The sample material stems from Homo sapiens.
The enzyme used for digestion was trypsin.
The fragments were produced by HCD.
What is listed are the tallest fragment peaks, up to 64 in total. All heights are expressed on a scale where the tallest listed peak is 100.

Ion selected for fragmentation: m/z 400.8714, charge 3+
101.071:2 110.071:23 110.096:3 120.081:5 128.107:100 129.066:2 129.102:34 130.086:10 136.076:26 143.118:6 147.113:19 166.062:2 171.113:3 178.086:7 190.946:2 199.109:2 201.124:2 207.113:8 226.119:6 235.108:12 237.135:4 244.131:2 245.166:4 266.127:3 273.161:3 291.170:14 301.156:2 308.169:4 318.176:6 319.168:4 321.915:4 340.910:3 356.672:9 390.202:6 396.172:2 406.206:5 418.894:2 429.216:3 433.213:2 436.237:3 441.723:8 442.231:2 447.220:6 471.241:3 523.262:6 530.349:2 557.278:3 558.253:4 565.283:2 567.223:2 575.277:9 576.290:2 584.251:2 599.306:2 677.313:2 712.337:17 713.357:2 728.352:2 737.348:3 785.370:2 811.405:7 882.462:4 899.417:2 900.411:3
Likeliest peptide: [Acetyl]-LYAVHQEGNK (0.99)
Mods: acetylation on the N-terminus; Error: -0.9 ppm; Intensity explained: 79%; Backbone bonds with an ion: 8 of 9; Precursor neutral mass: 1199.592 Da; Order not fixed by the main ion series: G8-N9
Assignments: 147.113 y(1), 318.176 y(3), 447.220 y(4), 575.277 y(5), 712.337 y(6), 356.672 y(6)++, 811.405 y(7), 406.206 y(7)++, 441.723 y(8)++, 523.262 y(9)++, 319.168 b(2), 390.202 b(3), 129.102 y(1)-H2O, 130.086 y(1)-NH3, 244.131 y(2)-NH3, 558.253 y(5)-NH3, 301.156 b(2)-H2O, 433.213 b(7)-H2O++, 128.107 a(1), 291.170 a(2), 143.118 int(AV-CO), 171.113 int(AV), 207.113 int(YA-CO), 235.108 int(YA), 237.135 int(VH), 266.127 int(HQ), 308.169 int(AVH), 101.071 imm(Q), 110.071 imm(H), 136.076 imm(Y)